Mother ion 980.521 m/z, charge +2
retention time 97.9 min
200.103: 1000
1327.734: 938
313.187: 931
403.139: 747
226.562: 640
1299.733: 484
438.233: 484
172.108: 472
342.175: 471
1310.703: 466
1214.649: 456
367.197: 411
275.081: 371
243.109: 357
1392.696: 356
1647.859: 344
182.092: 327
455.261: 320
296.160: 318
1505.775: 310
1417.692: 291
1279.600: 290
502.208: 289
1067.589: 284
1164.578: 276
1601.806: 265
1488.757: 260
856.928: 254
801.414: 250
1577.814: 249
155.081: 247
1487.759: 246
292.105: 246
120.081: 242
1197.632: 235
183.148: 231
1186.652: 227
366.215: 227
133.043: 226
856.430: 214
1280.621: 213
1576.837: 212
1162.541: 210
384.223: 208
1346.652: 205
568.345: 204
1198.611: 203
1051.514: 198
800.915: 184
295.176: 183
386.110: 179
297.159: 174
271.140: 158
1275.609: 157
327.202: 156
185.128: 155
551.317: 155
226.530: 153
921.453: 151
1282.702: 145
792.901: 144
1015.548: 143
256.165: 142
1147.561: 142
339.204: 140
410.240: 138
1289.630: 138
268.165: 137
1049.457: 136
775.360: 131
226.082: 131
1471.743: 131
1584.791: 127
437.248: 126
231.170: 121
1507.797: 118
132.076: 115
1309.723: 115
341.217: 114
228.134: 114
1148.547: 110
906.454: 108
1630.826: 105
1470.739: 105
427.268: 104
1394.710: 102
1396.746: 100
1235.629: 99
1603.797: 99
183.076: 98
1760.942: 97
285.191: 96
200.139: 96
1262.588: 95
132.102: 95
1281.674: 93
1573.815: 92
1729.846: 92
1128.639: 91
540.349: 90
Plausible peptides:
  QAIAALIDRDFIC(cam)NQVL (prob. 0.50)
  QALAALIDRDFIC(cam)NQVL (prob. 0.50)
Observed mass: 1959.027 Da
What each peak is for the leading candidate: 132.10 -> y1, 231.17 -> y2, 1164.58 -> y9, 1279.60 -> y10, 1392.70 -> y11, 1505.78 -> y12, 1647.86 -> y14, 1760.94 -> y15, 200.10 -> b2, 313.19 -> b3, 384.22 -> b4, 455.26 -> b5, 568.35 -> b6, 1067.59 -> b10, 1214.65 -> b11, 1327.73 -> b12, 1487.76 -> b13, 1601.81 -> b14, 801.41 -> b14++, 341.22 -> y3-H2O, 1147.56 -> y9-NH3, 1262.59 -> y10-NH3, 1488.76 -> y12-NH3, 1630.83 -> y14-NH3, 182.09 -> b2-H2O, 183.08 -> b2-NH3, 295.18 -> b3-H2O, 296.16 -> b3-NH3, 366.22 -> b4-H2O, 367.20 -> b4-NH3, 437.25 -> b5-H2O, 438.23 -> b5-NH3, 551.32 -> b6-NH3, 1197.63 -> b11-NH3, 1309.72 -> b12-H2O, 1310.70 -> b12-NH3, 1470.74 -> b13-NH3, 1584.79 -> b14-NH3, 792.90 -> b14-NH3++, 856.43 -> b15-H2O++, 856.93 -> b15-NH3++, 906.45 -> b16-NH3++, 172.11 -> a2, 285.19 -> a3, 427.27 -> a5, 540.35 -> a6, 1186.65 -> a11, 1299.73 -> a12, 1573.82 -> a14, 185.13 -> internal AI, 200.14 -> internal QV-CO, 228.13 -> internal QV, 243.11 -> internal NQ, 256.17 -> internal AIA, 275.08 -> internal C(cam)N, 327.20 -> internal AIAA, 342.18 -> internal NQV, 403.14 -> internal C(cam)NQ, 502.21 -> internal C(cam)NQV, 120.08 -> imm F, 133.04 -> imm C(cam), 1471.74 -> b13-NH3 iso1

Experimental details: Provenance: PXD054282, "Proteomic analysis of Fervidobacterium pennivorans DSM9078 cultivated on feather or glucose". Sample source (organism): Fervidobacterium pennivorans DSM 9078. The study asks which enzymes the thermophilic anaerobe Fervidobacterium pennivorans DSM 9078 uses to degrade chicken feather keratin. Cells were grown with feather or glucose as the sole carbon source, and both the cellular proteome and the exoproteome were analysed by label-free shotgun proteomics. Experimental condition: strain: DSM 9078; genome: CP003260. The proteins were cleaved with trypsin. The peptides were measured on Orbitrap Exploris 480.